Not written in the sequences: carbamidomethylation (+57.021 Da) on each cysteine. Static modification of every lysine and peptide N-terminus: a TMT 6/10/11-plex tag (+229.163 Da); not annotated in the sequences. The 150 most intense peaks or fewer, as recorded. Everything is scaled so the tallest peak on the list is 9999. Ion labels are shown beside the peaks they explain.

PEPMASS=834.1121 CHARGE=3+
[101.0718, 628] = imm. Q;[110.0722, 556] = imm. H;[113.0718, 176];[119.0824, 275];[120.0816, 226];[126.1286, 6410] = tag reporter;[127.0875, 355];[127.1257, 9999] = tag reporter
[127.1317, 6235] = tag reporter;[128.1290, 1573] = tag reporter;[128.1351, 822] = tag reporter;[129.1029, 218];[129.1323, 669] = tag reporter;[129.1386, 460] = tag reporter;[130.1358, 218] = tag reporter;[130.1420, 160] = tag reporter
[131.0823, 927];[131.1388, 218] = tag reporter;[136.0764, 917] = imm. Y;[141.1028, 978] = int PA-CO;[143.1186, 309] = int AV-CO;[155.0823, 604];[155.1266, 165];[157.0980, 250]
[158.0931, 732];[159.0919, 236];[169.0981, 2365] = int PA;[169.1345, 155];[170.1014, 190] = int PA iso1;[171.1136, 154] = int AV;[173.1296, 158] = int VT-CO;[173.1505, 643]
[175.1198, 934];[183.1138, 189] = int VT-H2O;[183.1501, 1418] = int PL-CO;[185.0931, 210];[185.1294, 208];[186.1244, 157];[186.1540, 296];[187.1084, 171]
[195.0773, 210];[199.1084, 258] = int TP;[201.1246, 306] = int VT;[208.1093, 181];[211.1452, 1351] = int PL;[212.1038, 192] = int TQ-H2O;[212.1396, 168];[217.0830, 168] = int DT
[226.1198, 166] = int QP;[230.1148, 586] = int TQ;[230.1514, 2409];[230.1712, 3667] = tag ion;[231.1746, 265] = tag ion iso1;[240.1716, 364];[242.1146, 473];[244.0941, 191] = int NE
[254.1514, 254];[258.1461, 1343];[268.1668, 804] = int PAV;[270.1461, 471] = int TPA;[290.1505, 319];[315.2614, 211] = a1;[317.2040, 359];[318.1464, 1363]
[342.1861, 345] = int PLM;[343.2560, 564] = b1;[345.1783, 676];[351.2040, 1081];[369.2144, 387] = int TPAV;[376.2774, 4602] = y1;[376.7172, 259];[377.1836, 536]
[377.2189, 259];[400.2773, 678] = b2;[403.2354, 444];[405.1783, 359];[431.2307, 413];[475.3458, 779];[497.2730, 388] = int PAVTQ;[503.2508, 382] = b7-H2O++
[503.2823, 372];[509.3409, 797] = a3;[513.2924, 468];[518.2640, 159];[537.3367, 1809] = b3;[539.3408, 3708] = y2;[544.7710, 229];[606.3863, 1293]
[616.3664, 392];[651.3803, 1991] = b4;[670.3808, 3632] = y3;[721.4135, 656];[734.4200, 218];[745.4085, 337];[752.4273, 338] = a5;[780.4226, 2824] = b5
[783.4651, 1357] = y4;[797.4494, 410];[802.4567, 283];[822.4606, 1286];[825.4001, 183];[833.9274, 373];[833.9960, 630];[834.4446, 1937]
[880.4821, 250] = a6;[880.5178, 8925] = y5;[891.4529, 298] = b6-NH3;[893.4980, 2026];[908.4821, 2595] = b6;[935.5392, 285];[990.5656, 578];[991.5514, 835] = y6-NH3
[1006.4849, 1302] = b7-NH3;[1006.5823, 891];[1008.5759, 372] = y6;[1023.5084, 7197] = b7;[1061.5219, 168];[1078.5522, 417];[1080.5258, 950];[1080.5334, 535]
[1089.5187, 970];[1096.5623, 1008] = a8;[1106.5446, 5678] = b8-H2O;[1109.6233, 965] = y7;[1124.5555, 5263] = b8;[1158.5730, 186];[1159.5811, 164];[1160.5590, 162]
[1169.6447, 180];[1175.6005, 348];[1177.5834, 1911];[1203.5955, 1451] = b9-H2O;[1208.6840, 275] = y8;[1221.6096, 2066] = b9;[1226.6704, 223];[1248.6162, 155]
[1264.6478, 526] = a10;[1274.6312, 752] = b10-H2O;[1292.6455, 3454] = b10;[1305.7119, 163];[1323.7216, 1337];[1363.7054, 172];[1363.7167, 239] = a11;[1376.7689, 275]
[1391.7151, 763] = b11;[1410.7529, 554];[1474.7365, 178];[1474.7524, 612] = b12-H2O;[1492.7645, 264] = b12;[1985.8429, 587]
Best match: LGHNEQDTPAVTQPLMYK (confident)
Elemental formula: C105[13C]8H180N26[15N]2O33S
Calculated mass: 2499.3197 Da
Error: -2.1 ppm
Source protein: 2-oxoglutarate dehydrogenase E1 component (odhA, Q59106)
Residues: 462-479
Species: Cupriavidus necator
Measured neutral mass: 2499.314 Da

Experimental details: The sample comes from Cupriavidus necator H16. The sample: strain: H16; material: cells. The digestion used trypsin. Measurements were performed with Q Exactive as the instrument. Fragment m/z values are singly charged equivalents where a charge could be assigned, and as recorded otherwise.